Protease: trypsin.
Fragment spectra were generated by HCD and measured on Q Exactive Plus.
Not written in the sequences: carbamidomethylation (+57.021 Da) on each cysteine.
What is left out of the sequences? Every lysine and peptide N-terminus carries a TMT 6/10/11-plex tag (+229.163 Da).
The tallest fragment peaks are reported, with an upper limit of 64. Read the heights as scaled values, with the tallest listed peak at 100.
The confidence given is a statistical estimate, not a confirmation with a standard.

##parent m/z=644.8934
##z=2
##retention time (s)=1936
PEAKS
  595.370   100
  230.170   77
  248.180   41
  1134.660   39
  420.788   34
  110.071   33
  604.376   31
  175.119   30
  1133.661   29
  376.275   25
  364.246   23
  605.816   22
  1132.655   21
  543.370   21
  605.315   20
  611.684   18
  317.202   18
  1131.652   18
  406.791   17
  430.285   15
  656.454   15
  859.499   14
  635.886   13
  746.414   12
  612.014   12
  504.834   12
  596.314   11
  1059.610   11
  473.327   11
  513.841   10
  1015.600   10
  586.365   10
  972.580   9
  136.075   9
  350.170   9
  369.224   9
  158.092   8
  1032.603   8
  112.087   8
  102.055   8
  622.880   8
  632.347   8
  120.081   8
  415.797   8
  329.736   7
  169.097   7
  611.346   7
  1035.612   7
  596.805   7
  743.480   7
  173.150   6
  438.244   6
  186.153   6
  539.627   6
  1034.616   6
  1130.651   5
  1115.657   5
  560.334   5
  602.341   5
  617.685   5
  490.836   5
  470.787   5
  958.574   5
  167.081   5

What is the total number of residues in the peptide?
The peptide is 10 residues long.

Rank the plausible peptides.
1) SLLISNTGVR (99%)

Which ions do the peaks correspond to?
175.119,y1
746.414,y7
859.499,y8
972.580,y9
317.202,b1
430.285,b2
543.370,b3
656.454,b4
743.480,b5
958.574,b7
1015.600,b8
158.092,y1-NH3
635.886,parent-H2O++
112.087,Imm-R-NH3
230.170,intact tag

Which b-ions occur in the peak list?
b1, b2, b3, b4, b5, b7 and b8.